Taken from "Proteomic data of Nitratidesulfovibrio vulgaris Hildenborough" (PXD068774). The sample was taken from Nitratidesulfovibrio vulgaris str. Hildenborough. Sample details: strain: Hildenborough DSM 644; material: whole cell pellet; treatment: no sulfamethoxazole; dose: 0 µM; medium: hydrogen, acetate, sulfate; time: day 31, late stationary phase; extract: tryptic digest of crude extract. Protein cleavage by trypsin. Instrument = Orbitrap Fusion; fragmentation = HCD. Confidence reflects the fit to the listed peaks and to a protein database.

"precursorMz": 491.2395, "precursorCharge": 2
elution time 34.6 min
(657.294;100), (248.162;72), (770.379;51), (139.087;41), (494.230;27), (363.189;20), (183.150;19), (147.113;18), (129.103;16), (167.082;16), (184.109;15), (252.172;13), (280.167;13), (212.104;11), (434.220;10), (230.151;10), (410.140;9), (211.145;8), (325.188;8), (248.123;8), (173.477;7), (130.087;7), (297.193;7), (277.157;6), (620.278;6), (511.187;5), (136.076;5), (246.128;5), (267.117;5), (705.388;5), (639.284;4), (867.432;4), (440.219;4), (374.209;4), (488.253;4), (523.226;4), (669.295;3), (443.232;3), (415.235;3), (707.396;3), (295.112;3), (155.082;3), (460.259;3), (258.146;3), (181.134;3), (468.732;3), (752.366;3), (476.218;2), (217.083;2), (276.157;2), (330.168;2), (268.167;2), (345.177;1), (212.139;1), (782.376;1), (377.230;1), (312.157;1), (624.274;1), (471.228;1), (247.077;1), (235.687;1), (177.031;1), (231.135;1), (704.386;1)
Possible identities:
* (cam)-GPIYMDTK - strong, 85%
Modified residues: carbamidomethylation on the N-terminus; Explained intensity: 75%; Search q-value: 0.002; Observed mass: 980.464 Da; Order not fixed by the main ion series: none
Assignments:
- 147.113: y1
- 248.162: y2
- 363.189: y3
- 494.230: y4
- 657.294: y5
- 770.379: y6
- 867.432: y7
- 434.220: y7 2+
- 212.104: b2
- 325.188: b3
- 488.253: b4
- 129.103: y1-H2O
- 130.087: y1-NH3
- 230.151: y2-H2O
- 231.135: y2-NH3
- 345.177: y3-H2O
- 476.218: y4-H2O
- 639.284: y5-H2O
- 752.366: y6-H2O
- 184.109: a2
- 297.193: a3
- 460.259: a4
- 183.150: internal PI-CO
- 211.145: internal PI
- 217.083: internal DT
- 247.077: internal MD
- 267.117: internal YM-CO
- 277.157: internal IY
- 295.112: internal YM
- 374.209: internal PIY
- 410.140: internal YMD
- 511.187: internal YMDT
- 523.226: internal IYMD
- 620.278: internal PIYMD
- 136.076: imm(Y)